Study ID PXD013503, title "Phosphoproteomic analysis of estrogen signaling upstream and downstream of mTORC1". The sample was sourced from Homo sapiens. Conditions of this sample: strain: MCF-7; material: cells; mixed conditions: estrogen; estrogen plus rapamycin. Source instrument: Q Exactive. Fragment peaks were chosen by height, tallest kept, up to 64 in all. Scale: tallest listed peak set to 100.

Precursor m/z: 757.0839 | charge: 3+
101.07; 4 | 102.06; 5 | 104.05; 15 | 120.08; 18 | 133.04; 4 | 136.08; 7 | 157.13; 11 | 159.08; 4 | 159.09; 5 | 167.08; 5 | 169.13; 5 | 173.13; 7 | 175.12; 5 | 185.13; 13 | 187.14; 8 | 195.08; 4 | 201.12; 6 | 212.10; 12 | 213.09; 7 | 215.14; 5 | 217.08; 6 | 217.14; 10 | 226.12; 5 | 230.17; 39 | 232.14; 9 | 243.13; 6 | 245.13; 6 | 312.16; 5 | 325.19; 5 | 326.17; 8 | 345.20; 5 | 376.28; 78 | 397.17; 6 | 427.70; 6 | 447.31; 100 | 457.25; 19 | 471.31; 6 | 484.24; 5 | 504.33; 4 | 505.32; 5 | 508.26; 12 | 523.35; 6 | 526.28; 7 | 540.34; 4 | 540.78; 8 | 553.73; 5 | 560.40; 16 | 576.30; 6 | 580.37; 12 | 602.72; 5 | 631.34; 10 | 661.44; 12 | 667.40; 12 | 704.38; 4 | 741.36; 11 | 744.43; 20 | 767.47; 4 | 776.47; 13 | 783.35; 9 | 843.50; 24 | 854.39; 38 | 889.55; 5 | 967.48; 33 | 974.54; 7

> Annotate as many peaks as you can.
120.08 [F immonium], 230.17 [intact tag], 376.28 [y1], 397.17 [b1], 523.35 [y2], 580.37 [y3], 667.40 [y4]

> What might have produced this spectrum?
1. (tmt)-S(ph)NK(tmt)LHAINDASGFK(tmt) 98%

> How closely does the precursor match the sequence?
The error is +2.8 ppm relative to the theoretical m/z of 757.0818.

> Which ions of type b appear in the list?
b1.

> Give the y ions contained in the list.
y1, y2, y3 and y4.